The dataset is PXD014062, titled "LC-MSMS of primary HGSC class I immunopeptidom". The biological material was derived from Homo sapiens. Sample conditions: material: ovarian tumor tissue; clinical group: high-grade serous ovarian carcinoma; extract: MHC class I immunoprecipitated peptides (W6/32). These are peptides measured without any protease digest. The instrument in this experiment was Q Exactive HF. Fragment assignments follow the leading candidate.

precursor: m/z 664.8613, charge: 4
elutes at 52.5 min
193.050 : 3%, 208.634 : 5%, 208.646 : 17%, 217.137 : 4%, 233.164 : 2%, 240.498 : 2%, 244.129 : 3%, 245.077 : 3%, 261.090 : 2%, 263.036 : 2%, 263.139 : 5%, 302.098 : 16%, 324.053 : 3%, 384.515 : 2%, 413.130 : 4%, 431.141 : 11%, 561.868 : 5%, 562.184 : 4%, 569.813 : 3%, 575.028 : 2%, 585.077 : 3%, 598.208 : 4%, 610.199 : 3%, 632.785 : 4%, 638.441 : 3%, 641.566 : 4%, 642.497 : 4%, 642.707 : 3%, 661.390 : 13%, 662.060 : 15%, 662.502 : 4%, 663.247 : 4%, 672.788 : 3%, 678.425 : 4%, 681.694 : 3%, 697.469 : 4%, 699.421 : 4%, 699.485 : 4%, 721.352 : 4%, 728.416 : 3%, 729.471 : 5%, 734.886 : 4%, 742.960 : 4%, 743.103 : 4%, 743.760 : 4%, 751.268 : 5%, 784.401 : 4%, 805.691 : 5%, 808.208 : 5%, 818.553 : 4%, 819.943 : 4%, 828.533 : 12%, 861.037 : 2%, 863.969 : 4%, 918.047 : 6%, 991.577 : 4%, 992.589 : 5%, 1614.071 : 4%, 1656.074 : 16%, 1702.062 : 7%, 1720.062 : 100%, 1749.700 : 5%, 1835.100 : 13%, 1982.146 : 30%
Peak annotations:
263.139 → y2
1720.062 → y14
1835.100 → y15
918.047 → y15^2
1982.146 → y16
991.577 → y16^2
661.390 → y16^3
302.098 → b3
431.141 → b4
562.184 → b5
1656.074 → y14-64
1702.062 → y14-18
413.130 → b4-18
245.077 → int DE
261.090 → int EM
Possible peptides: {"(ac)-SGDEMIFDPTM(ox)SKKKKKKKKPF": 0.90}
Modifications: acetylation on the N-terminus and oxidation on M11 | Elemental formula: C119H198N30O34S2 | Matched intensity: 52% | Bonds covered: 7 of 21 | Source protein: Eukaryotic translation initiation factor 2 subunit 2 (EIF2S2, P20042) | Species: Homo sapiens | Measured neutral mass: 2655.416 Da | Order not shown by the fragments: S1-D3, P9-K20, P21-F22